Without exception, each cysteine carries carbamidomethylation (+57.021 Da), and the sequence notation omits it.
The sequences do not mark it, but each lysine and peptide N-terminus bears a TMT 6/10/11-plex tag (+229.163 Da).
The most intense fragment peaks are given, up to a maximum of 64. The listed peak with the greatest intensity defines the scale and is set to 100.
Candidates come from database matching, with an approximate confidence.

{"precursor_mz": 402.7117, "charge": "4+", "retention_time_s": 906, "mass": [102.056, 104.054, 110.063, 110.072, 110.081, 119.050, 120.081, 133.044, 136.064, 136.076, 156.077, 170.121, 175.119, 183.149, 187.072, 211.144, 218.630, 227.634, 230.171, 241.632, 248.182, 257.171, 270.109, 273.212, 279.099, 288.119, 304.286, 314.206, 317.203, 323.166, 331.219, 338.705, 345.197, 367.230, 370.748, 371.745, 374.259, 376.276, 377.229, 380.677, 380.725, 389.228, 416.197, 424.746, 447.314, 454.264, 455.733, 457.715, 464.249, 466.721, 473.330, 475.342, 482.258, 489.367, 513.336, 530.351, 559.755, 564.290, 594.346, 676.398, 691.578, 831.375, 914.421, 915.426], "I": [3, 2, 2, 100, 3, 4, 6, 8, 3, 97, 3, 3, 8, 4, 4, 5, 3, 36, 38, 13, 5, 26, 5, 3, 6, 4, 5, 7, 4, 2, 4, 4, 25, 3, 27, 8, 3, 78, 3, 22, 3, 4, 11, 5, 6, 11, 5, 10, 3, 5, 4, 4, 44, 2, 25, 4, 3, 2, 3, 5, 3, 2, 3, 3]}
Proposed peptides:
#1 DHYDATYHK	99%
Modifications: only the fixed ones | Elemental formula: C67[13C]8H108N16[15N]2O21 | Error: +2.0 ppm | Matched intensity: 73% | Cleavages seen: 8 of 8 | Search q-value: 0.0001 | Precursor neutral mass: 1606.818 Da | Residues whose order the peaks leave open: none
What each peak is:
y1: 376.276
y2: 513.336
y2++: 257.171
y3: 676.398
y3++: 338.705
y4++: 389.228
y5++: 424.746
b1: 345.197
b2: 482.258
b2++: 241.632
b3++: 323.166
b4++: 380.677
b5++: 416.197
b6++: 466.721
b2-H2O: 464.249
b6-H2O: 914.421
b6-H2O++: 457.715
a1: 317.203
a2: 454.264
internal DA: 187.072
internal DAT-H2O: 270.109
internal YD: 279.099
internal DAT: 288.119
H immonium: 110.072
Y immonium: 136.076
whole tag: 230.171
b6-H2O iso1: 915.426

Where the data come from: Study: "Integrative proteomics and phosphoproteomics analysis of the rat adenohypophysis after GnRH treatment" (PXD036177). Sample organism: Rattus norvegicus. Recorded for this sample: material: adenohypophysis; multiplexed conditions: negative control and GnRH (gonadorelin) treated. The protein sample was treated with trypsin for digestion. Acquisition details: instrument Q Exactive HF, fragmentation HCD.